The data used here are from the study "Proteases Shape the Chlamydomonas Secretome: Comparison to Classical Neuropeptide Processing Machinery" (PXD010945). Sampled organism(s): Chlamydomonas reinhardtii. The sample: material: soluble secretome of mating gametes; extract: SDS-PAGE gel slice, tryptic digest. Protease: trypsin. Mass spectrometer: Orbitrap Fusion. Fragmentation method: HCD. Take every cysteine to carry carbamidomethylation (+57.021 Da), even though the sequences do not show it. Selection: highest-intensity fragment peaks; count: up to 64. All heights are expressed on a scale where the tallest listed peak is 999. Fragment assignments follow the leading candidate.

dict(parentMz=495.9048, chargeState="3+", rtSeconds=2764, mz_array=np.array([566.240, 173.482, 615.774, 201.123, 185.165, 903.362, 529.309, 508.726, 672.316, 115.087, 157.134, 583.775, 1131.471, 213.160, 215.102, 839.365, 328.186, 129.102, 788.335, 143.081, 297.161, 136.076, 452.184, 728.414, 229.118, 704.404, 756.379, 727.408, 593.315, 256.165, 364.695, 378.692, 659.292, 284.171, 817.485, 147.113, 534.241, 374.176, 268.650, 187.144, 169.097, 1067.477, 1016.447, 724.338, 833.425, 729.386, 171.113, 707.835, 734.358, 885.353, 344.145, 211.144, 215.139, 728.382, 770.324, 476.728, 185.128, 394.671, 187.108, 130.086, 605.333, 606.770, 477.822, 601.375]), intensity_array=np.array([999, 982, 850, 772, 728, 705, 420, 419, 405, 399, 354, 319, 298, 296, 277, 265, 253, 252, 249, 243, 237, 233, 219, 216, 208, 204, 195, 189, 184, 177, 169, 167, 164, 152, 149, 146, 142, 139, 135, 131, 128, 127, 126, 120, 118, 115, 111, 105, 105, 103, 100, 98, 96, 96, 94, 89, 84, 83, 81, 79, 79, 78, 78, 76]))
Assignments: [(147.11, "y1"), (284.17, "y2"), (659.29, "y5"), (788.34, "y6"), (394.67, "y6++"), (903.36, "y7"), (452.18, "y7++"), (1016.45, "y8"), (508.73, "y8++"), (1131.47, "y9"), (566.24, "y9++"), (615.77, "y10++"), (672.32, "y11++"), (707.84, "y12++"), (143.08, "b2"), (256.17, "b3"), (129.10, "y1-H2O"), (130.09, "y1-NH3"), (724.34, "y6-CH4SO"), (770.32, "y6-H2O"), (839.37, "y7-CH4SO"), (885.35, "y7-H2O"), (476.73, "y8-CH4SO++"), (1067.48, "y9-CH4SO"), (534.24, "y9-CH4SO++"), (583.78, "y10-CH4SO++"), (606.77, "y10-H2O++"), (115.09, "a2"), (328.19, "int. IVD"), (344.15, "int. DID")]
Peptide: AAIVDIDENM(ox)NHK
Assignment confidence: high, 99%
Formula: C61H100N18O23S
Calculated mass: 1484.6929 Da
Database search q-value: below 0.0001
Observed mass: 1484.693 Da